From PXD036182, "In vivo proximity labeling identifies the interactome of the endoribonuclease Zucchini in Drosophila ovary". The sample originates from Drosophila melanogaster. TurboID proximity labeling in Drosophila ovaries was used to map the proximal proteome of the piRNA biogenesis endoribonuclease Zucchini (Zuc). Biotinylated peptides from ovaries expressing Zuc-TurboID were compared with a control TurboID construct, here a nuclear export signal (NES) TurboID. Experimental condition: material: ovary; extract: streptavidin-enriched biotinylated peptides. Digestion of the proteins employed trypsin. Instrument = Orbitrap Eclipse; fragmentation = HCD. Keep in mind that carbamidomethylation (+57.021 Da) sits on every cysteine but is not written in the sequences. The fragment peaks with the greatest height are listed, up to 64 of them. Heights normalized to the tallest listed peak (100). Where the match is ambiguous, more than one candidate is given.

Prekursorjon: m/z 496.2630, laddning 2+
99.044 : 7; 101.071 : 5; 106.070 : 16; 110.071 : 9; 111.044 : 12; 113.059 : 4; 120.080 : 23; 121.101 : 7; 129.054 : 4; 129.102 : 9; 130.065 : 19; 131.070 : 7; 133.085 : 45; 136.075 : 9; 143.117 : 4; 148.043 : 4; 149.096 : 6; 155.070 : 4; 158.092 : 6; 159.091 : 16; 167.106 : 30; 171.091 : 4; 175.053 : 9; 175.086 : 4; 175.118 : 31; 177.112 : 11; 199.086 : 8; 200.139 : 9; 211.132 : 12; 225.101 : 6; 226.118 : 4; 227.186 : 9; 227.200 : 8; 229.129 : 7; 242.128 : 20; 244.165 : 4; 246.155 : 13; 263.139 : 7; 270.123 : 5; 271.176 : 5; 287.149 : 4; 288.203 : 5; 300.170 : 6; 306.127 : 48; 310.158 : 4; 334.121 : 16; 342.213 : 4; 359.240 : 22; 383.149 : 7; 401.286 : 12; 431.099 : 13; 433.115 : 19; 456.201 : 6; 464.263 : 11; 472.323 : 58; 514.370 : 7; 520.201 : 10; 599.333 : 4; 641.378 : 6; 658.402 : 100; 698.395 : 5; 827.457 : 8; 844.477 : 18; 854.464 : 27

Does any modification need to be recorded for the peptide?
Modified: yes (oxidation on M1).

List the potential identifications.
M(+15.99)WWLLAR
How sure: 99%
Other possibilities: none

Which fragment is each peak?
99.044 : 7 none; 101.071 : 5 none; 106.070 : 16 none; 110.071 : 9 none; 111.044 : 12 none; 113.059 : 4 none; 120.080 : 23 none; 121.101 : 7 none; 129.054 : 4 none; 129.102 : 9 none; 130.065 : 19 none; 131.070 : 7 none; 133.085 : 45 none; 136.075 : 9 none; 143.117 : 4 none; 148.043 : 4 none; 149.096 : 6 none; 155.070 : 4 none; 158.092 : 6 y1-NH3; 159.091 : 16 imm(W); 167.106 : 30 none; 171.091 : 4 none; 175.053 : 9 none; 175.086 : 4 none; 175.118 : 31 y1; 177.112 : 11 none; 199.086 : 8 none; 200.139 : 9 none; 211.132 : 12 none; 225.101 : 6 none; 226.118 : 4 none; 227.186 : 9 none; 227.200 : 8 none; 229.129 : 7 y2-NH3; 242.128 : 20 none; 244.165 : 4 none; 246.155 : 13 y2; 263.139 : 7 none; 270.123 : 5 b2-CH4SO; 271.176 : 5 none; 287.149 : 4 none; 288.203 : 5 none; 300.170 : 6 int WL; 306.127 : 48 a2; 310.158 : 4 none; 334.121 : 16 b2; 342.213 : 4 y3-NH3; 359.240 : 22 y3; 383.149 : 7 none; 401.286 : 12 none; 431.099 : 13 none; 433.115 : 19 none; 456.201 : 6 b3-CH4SO; 464.263 : 11 parent-CH4SO²⁺; 472.323 : 58 y4; 514.370 : 7 none; 520.201 : 10 b3; 599.333 : 4 int WWLL; 641.378 : 6 y5-NH3; 658.402 : 100 y5; 698.395 : 5 none; 827.457 : 8 y6-NH3; 844.477 : 18 y6; 854.464 : 27 none

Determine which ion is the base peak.
m/z 658.402 = y5; the last 5 residues (WLLAR), charge 1+.

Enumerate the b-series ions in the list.
b2 and b3.